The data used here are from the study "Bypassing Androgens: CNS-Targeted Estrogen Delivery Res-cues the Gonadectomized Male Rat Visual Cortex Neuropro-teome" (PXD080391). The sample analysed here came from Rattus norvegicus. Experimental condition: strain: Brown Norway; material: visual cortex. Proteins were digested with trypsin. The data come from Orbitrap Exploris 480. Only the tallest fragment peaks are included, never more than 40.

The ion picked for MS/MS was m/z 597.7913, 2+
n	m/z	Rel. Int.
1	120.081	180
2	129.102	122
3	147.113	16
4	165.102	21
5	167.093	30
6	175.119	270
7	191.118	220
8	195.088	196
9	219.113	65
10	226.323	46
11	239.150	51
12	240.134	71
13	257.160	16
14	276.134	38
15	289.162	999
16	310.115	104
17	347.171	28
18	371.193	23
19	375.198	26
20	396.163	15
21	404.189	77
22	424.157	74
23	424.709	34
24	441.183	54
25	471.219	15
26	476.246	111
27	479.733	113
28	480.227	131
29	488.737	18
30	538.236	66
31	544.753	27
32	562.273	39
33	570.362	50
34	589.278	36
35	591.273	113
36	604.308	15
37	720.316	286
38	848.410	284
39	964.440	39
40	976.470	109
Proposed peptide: AFQKEDTAER, 99%
Mods: none; Formula: C50H79N15O19; Explained intensity: 50%; Bond coverage: 8 of 9; Protein: Pro-MCH (Pmch, P14200); Protein's organism: Rattus norvegicus; Measured neutral mass: 1193.568 Da; Order taken from the database: A8-E9
Ions assigned: imm. F 120.08; y1 175.12; a2 191.12; b2 219.11; int(QK) 257.16; int(FQ) 276.13; b3 347.17; y3 375.20; y7 2+ 424.71; y4 476.25; y8-H2O 2+ 479.73; y8-NH3 2+ 480.23; y8 2+ 488.74; y9 2+ 562.27; p-NH3 2+ 589.28; y5 591.27; b5 604.31; y6 720.32; y7 848.41; y8 976.47